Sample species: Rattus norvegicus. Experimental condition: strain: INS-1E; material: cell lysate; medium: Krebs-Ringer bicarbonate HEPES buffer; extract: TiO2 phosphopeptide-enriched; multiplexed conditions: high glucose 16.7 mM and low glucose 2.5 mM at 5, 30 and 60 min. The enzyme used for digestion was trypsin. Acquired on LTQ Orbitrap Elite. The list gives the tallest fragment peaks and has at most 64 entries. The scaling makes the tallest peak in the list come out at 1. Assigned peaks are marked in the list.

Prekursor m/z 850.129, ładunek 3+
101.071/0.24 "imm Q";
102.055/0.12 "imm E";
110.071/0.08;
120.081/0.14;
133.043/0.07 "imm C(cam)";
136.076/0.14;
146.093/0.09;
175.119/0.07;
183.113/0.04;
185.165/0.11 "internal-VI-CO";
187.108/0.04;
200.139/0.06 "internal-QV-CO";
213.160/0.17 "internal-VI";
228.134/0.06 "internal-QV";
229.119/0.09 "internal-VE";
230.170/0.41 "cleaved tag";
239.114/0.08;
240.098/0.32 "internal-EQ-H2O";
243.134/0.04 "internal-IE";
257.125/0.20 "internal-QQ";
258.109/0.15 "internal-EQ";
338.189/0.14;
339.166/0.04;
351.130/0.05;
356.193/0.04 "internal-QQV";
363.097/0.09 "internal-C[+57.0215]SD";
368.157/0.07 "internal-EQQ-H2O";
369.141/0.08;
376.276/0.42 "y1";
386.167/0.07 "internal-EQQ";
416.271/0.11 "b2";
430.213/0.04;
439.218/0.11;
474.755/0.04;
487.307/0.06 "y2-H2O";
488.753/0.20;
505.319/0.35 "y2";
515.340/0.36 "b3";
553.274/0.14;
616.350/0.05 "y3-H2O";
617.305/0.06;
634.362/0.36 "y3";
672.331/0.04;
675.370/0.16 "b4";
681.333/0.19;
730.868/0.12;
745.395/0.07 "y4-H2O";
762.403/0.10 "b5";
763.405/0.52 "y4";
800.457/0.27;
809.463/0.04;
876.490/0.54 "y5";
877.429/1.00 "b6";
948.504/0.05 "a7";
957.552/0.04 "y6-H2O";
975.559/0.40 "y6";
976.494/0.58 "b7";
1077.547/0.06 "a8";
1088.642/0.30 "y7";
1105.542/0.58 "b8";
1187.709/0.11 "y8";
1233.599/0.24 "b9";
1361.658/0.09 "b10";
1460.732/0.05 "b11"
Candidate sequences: {"[+229.1629]-SVVC[+57.0215]SDVEQQVIVIEEEK[+229.1629]": 0.99}
Modified residues: a TMT 6/10/11-plex tag on the N-terminus, carbamidomethylation on C4 and a TMT 6/10/11-plex tag on K18
Share of listed intensity explained: 80%
Bonds covered: 16 of 17
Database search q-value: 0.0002
Protein match: Probable ATP-dependent RNA helicase DDX46 (Ddx46, Q62780)
Taxon: Rattus norvegicus
Measured neutral mass: 2547.365 Da